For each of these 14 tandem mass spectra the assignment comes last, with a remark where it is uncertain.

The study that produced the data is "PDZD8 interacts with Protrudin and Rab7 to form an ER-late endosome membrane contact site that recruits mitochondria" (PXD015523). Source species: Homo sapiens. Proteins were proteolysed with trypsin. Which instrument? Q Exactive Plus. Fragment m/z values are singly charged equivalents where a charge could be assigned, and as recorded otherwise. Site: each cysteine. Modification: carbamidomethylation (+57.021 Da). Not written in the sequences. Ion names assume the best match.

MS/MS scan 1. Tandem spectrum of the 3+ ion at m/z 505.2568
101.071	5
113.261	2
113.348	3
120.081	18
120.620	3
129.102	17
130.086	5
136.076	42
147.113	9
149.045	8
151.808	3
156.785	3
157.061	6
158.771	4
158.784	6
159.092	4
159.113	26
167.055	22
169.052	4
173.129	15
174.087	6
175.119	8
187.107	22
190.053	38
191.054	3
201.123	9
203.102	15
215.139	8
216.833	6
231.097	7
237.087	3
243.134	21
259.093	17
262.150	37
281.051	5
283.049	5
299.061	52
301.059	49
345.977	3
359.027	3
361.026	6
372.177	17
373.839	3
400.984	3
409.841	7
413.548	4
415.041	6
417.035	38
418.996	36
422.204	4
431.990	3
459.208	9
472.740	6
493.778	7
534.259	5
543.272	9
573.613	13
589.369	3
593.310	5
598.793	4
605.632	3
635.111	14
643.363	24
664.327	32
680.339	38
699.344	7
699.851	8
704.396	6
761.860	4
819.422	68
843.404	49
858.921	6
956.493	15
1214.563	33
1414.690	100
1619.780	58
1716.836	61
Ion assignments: y1 = 147.113; y5 = 593.310; y6 = 680.339; y7 = 843.404; y7(2+) = 422.204; y8 = 956.493; y9(2+) = 543.272; y10 = 1214.563; y11(2+) = 664.327; y12 = 1414.690; b2 = 187.107; y1-H2O = 129.102; y1-NH3 = 130.086; y9-H2O(2+) = 534.259; y10-H2O(2+) = 598.793; y12-NH3(2+) = 699.344; a2 = 159.113; internal LEE = 372.177; internal SLEE = 459.208; imm Y = 136.076; y12-NH3(2+) 13C = 699.851
Top candidate: VSLEEIYSGCTKK 99%
Calculated monoisotopic mass: 1512.7494 Da
Error: -0.5 ppm
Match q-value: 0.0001
Source protein: DnaJ homolog subfamily B member 1 (DNAJB1, P25685)

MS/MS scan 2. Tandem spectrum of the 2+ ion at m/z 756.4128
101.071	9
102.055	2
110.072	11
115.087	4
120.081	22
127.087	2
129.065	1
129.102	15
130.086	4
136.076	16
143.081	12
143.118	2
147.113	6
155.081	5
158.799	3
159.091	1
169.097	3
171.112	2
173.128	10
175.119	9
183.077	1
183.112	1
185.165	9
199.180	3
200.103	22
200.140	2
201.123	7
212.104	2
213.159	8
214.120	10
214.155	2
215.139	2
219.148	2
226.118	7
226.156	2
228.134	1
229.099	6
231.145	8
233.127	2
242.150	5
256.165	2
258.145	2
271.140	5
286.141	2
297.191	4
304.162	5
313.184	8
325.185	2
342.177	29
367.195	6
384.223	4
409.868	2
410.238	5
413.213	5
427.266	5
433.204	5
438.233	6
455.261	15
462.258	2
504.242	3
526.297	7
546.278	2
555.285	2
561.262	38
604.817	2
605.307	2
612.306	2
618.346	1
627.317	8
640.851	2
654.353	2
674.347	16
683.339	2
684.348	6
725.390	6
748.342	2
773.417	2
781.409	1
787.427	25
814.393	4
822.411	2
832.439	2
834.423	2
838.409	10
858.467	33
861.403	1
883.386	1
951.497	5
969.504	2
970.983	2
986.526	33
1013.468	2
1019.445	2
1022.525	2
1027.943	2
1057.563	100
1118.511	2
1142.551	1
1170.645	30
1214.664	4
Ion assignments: y1 = 175.119; y2 = 304.162; y3 = 433.204; y4 = 504.242; y5 = 561.262; y6 = 674.347; y7 = 787.427; y8 = 858.467; y9 = 986.526; y10 = 1057.563; y11 = 1170.645; b2 = 143.081; b3 = 214.120; b4 = 342.177; b5 = 455.261; b6 = 526.297; b7 = 654.353; b8 = 725.390; y9-NH3 = 969.504; y12-H2O(2+) = 640.851; b5-NH3 = 438.233; a2 = 115.087; a5 = 427.266; internal GA = 129.065; internal LG-CO = 143.118; internal LG = 171.112; internal AQ = 200.103; internal QI-CO = 214.155; internal QI = 242.150; internal AAQ = 271.140; internal AQI = 313.184; internal AAQI = 384.223; imm Q = 101.071; imm E = 102.055
Top candidate: AAAQIAQALLGAEER 99%
Calculated monoisotopic mass: 1510.8104 Da
Error: +0.5 ppm
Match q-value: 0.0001
Source protein: Voltage-gated inwardly rectifying potassium channel KCNH2 (KCNH2, Q12809)

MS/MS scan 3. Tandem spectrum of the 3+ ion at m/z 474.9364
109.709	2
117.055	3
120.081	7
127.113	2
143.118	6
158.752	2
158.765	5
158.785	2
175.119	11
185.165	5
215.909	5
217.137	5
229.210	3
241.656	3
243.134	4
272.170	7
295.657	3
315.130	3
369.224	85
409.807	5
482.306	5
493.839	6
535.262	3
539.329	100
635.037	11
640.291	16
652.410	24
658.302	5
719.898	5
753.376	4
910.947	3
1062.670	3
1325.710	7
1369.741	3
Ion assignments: y1 = 175.119; y2 = 272.170; y3 = 369.224; y4 = 482.306; y4(2+) = 241.656; y5 = 539.329; y6 = 652.410; b2 = 243.134; b6 = 658.302; b6-H2O = 640.291; b7-H2O = 753.376; internal EGQ = 315.130
Top candidate: LEGQETLLGLPPR 99%
Calculated monoisotopic mass: 1421.7878 Da
Error: -0.3 ppm
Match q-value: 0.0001
Source protein: PDZ domain-containing protein 8 (PDZD8, Q8NEN9)

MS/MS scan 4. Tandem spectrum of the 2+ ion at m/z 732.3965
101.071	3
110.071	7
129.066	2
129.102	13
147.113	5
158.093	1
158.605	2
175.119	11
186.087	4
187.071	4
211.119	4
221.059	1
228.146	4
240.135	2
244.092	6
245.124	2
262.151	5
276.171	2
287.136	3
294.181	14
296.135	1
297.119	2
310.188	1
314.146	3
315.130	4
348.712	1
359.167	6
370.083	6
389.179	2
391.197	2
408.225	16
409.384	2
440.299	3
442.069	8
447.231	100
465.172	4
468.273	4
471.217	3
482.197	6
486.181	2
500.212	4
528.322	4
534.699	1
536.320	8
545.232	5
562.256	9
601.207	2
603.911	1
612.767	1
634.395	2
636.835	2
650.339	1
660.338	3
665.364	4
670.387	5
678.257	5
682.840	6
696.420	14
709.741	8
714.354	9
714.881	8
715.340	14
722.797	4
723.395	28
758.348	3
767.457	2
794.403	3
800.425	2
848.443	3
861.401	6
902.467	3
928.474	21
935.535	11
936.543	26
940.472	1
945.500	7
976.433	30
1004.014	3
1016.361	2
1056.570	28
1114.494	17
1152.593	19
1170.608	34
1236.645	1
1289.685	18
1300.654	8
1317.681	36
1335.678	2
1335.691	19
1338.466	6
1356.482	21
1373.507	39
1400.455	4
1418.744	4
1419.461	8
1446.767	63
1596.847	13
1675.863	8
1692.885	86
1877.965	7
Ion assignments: y1 = 147.113; y2 = 294.181; y3 = 408.225; y4 = 536.320; y5 = 665.364; y6 = 794.403; y10 = 1236.645; b2 = 228.146; b4 = 440.299; b6 = 670.387; b8 = 928.474; b9 = 1056.570; b10 = 1170.608; b11 = 1317.681; y1-H2O = 129.102; y2-H2O = 276.171; y3-NH3 = 391.197; b2-NH3 = 211.119; b3-NH3 = 310.188; b10-H2O = 1152.593; b11-NH3 = 1300.654; b11-H2O(2+) = 650.339; a11 = 1289.685; precursor-H2O(2+) = 723.395
Top candidate: ARVITEEEKNFK 99%
Calculated monoisotopic mass: 1462.7780 Da
Error: +0.3 ppm
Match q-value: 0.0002
Source protein: Large ribosomal subunit protein eL13 (RPL13, P26373)

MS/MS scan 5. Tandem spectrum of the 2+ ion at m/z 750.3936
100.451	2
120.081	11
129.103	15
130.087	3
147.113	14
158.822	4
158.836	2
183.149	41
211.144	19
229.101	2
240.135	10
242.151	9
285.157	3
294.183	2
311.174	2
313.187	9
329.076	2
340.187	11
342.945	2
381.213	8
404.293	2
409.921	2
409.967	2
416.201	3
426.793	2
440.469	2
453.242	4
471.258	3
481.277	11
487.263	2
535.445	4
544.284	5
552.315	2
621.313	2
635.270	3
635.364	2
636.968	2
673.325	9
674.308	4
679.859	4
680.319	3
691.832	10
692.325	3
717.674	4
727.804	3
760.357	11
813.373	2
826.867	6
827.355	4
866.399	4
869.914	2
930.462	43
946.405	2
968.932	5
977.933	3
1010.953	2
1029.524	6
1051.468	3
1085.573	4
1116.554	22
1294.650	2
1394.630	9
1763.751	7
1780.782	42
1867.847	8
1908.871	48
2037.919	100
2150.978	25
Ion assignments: y5 = 487.263; y6 = 544.284; y7 = 673.325; y8 = 760.357; y10 = 930.462; y11 = 1029.524; y12 = 1116.554; b3 = 242.151; b4 = 313.187; b6 = 471.258; y14-NH3(2+) = 621.313; b6-H2O = 453.242; b7-H2O = 552.315
Top candidate: AAVAASVGLSEGPAGSR 99%
Calculated monoisotopic mass: 1498.7740 Da
Error: -0.9 ppm
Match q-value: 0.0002
Source protein: Threonylcarbamoyl-AMP synthase (YRDC, Q86U90)

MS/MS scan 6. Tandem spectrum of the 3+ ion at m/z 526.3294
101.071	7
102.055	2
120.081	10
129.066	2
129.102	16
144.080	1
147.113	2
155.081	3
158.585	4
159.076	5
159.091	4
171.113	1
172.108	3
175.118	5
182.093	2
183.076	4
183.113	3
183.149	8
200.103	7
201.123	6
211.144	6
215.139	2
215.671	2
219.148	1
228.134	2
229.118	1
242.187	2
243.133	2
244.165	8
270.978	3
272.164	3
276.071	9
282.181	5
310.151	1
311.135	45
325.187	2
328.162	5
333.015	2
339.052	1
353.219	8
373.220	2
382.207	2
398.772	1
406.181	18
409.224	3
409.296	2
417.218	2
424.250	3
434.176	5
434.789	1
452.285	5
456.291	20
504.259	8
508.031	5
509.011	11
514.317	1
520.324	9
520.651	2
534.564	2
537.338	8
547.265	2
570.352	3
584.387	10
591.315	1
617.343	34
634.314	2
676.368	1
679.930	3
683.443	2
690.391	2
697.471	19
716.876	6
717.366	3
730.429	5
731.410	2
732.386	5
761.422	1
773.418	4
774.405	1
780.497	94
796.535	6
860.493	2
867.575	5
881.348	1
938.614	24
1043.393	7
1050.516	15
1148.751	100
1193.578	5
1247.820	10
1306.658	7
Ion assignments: y1 = 175.118; b2 = 159.076; b3 = 272.164; b6 = 683.443; b4-H2O = 353.219; a3 = 244.165; precursor-H2O(3+) = 520.324; precursor-NH3(3+) = 520.651
Top candidate: GTLVRRTLLHAALR 85% / something unlisted 15%
Calculated monoisotopic mass: 1575.9685 Da
Error: -1.4 ppm
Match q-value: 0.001
Source protein: IQ domain-containing protein F2 (IQCF2, Q8IXL9)

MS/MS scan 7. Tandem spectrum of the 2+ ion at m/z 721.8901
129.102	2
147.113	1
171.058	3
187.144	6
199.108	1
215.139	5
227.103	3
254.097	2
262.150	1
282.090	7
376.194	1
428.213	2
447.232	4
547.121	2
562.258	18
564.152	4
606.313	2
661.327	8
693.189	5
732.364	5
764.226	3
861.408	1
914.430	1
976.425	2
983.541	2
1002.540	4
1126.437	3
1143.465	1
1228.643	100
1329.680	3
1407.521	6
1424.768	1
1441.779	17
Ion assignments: y1 = 147.113; y8 = 1002.540; y10 = 1228.643; y11 = 1329.680; b2 = 215.139; y1-H2O = 129.102; y10-NH3(2+) = 606.313; a2 = 187.144; internal TP = 199.108; internal PE = 227.103
Top candidate: LTPEEEEILNKK 90%
Calculated monoisotopic mass: 1441.7664 Da
Error: -0.5 ppm
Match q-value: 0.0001
Source protein: Small ribosomal subunit protein eS8 (RPS8, P62241)

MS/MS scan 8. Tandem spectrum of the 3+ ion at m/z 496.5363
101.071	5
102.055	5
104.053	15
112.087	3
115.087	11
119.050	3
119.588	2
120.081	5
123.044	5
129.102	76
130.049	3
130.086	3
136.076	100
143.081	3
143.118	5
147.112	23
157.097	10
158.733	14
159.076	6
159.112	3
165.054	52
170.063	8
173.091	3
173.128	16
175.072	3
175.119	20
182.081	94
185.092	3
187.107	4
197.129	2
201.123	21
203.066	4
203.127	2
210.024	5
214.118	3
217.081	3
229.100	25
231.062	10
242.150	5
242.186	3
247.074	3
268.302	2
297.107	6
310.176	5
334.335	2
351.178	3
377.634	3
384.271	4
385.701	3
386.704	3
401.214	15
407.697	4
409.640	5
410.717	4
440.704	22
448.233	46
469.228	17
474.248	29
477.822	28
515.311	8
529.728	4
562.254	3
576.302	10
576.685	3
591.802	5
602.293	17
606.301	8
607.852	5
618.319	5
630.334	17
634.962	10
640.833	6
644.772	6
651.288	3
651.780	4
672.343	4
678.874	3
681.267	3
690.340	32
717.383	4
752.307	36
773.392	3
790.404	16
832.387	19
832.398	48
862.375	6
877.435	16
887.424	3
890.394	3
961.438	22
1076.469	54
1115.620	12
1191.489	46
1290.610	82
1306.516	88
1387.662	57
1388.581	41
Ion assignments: y1 = 182.081; y2 = 297.107; b3 = 384.271; b4 = 515.311; b5 = 630.334; b7 = 832.398; b8 = 961.438; b9 = 1076.469; b10 = 1191.489; b11 = 1306.516; b7-H2O(2+) = 407.697; b9-H2O(2+) = 529.728; imm E = 102.055; imm M = 104.053; imm R-NH3 = 112.087; imm Y = 136.076
Top candidate: RKVMDSDEDDDY 99%
Calculated monoisotopic mass: 1486.5882 Da
Error: -0.8 ppm
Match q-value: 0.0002
Source protein: Programmed cell death protein 5 (PDCD5, O14737)

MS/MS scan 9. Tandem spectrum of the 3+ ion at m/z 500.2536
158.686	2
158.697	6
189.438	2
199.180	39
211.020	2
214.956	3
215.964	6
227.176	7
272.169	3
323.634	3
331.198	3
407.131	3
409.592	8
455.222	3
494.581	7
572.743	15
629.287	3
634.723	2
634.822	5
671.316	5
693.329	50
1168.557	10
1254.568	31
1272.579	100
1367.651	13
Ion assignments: y11 = 1272.579; y12(2+) = 693.329; b2 = 227.176; y11-H2O = 1254.568; y12-H2O = 1367.651; a2 = 199.180; precursor-NH3(3+) = 494.581
Top candidate: LLGDSKM[Oxidation]SFEDIK 60% / something unlisted 40%

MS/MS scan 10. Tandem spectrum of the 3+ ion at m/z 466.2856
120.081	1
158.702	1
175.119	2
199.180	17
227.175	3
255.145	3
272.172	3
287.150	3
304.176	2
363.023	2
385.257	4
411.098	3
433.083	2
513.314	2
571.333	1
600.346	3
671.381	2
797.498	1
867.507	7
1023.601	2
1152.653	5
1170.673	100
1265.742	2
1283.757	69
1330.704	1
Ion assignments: y1 = 175.119; y2 = 272.172; y3 = 385.257; y4 = 513.314; y5 = 600.346; y6 = 671.381; y8 = 867.507; y9 = 1023.601; y10 = 1170.673; y11 = 1283.757; b2 = 227.175; b7 = 797.498; y2-NH3 = 255.145; y10-H2O = 1152.653; y11-H2O = 1265.742; a2 = 199.180; internal FR = 304.176; imm F = 120.081
Top candidate: ILFRPVASQLPR 99%
Calculated monoisotopic mass: 1395.8351 Da
Error: -0.1 ppm
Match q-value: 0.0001
Source protein: Prohibitin 1 (PHB1, P35232)

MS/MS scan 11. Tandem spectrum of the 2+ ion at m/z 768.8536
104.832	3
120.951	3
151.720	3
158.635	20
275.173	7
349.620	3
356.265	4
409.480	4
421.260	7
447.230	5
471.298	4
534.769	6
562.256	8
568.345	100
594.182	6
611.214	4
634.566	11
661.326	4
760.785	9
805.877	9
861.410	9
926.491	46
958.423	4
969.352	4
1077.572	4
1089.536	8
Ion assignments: y2 = 275.173; y4 = 471.298; y5 = 568.345; y8 = 926.491; y9 = 1089.536; b5 = 611.214; b8 = 969.352; b5-NH3 = 594.182
Top candidate: GEM[Oxidation]NYTQEPPVQK 90%
Calculated monoisotopic mass: 1535.6926 Da
Error: +0.0 ppm
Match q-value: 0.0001
Source protein: Oxysterol-binding protein-related protein 3 (OSBPL3, Q9H4L5)

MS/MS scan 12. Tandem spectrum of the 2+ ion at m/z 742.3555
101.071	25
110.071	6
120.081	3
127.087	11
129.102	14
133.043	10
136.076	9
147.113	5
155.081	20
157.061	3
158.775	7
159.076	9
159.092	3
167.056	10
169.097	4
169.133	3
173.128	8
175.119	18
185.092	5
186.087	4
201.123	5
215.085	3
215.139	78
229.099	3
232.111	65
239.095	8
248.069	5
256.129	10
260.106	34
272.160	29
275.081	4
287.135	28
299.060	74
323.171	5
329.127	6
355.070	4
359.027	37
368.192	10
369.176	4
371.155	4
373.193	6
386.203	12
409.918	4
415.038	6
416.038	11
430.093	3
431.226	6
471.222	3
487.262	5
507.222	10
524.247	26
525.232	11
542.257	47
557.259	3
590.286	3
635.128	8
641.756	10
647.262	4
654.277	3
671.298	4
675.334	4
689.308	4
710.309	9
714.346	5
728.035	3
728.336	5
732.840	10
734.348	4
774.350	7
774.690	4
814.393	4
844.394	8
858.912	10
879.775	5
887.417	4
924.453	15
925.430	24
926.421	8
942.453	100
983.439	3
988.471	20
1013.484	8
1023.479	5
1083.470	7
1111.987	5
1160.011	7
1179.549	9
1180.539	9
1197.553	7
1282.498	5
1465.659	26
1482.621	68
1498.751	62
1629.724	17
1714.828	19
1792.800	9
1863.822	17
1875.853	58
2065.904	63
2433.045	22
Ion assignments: y2 = 215.139; y3 = 272.160; y4 = 386.203; y10 = 942.453; y11 = 1013.484; b2 = 159.076; b3 = 287.135; b5 = 471.222; b6 = 542.257; y4-H2O = 368.192; y4-NH3 = 369.176; y10-NH3 = 925.430; y13-NH3 = 1180.539; b6-H2O = 524.247; b6-NH3 = 525.232; internal PSA = 256.129; internal PGDT = 371.155; internal PGDTSV = 557.259; imm Q = 101.071
Top candidate: TGQPSAPGDTSVNGPV 90%
Calculated monoisotopic mass: 1482.6951 Da
Error: +0.9 ppm
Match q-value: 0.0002
Source protein: Serine/threonine-protein phosphatase 6 regulatory subunit 3 (PPP6R3, Q5H9R7)

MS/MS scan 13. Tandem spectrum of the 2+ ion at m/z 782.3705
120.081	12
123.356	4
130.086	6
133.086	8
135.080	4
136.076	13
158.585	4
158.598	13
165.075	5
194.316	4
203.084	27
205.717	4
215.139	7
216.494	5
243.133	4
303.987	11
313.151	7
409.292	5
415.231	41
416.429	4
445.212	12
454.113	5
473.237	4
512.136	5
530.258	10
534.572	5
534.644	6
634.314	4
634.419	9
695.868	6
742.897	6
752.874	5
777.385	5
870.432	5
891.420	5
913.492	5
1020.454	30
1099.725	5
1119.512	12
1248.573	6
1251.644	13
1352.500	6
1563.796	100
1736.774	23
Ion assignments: y4 = 415.231; y5 = 530.258; y8 = 891.420; y9 = 1020.454; y11 = 1248.573; b2 = 203.084; b4 = 445.212; y1-NH3 = 130.086; imm F = 120.081
Top candidate: AMIEVEDFVDPNGK 99%
Calculated monoisotopic mass: 1562.7287 Da
Error: -1.4 ppm
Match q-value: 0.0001
Source protein: Golgi-specific brefeldin A-resistance guanine nucleotide exchange factor 1 (GBF1, Q92538)

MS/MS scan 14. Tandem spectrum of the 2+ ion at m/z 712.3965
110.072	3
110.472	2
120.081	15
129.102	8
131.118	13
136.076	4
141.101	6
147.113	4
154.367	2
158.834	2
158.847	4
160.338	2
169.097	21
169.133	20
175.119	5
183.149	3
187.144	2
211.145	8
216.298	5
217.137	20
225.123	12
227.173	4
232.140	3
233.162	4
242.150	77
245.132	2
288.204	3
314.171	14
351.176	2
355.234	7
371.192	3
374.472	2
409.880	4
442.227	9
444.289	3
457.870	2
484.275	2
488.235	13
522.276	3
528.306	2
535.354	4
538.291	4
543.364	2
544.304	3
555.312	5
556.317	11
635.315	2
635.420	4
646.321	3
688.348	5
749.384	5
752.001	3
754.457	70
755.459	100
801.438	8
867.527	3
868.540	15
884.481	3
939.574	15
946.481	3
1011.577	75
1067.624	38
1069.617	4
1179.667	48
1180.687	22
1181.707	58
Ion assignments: y1 = 147.113; y4 = 488.235; y6 = 688.348; y7 = 801.438; y9 = 1011.577; y11 = 1179.667; b2 = 245.132; y1-H2O = 129.102; a2 = 217.137
Top candidate: LMPAPLLSLPEDK 99%
Calculated monoisotopic mass: 1422.7792 Da
Error: -0.6 ppm
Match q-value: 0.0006
Source protein: Ubiquitin carboxyl-terminal hydrolase 42 (USP42, Q9H9J4)